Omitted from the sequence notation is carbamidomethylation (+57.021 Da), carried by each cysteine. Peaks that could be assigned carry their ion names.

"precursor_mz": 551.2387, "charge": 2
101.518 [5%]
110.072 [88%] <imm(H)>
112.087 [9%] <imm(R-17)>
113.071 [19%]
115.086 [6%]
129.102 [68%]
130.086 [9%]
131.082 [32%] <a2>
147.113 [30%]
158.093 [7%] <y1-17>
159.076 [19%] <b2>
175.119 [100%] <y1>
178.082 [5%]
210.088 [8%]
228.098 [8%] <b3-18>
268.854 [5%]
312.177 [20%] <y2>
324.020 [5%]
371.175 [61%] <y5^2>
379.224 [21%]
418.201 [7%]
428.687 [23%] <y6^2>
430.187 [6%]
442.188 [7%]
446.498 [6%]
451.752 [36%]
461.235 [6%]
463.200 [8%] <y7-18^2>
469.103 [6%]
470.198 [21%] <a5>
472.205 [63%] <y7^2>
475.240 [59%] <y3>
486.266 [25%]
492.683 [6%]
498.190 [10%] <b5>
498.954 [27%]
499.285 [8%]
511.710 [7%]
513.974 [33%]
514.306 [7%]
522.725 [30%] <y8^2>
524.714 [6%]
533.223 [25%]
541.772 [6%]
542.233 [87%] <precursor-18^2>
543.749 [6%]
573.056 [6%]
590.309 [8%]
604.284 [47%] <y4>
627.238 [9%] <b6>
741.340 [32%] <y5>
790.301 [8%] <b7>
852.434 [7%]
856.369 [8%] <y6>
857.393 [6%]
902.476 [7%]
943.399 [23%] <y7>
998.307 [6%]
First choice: GTSDHEYHR
Confidence: firm, 99%
PTMs: none; Formula: C45H64N16O17; Calculated mass: 1100.4635 Da; Precursor error: -0.6 ppm; Matched intensity: 63%; From protein: Protein TASOR 2 (TASOR2, Q5VWN6); Protein positions: 578-586; Observed mass: 1100.463 Da; Stretches of unproven order: none

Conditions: Source species: Homo sapiens. Conditions of this sample: material: cell line; strain: TOV112DR. The sample was digested using trypsin. Fragmentation method: HCD.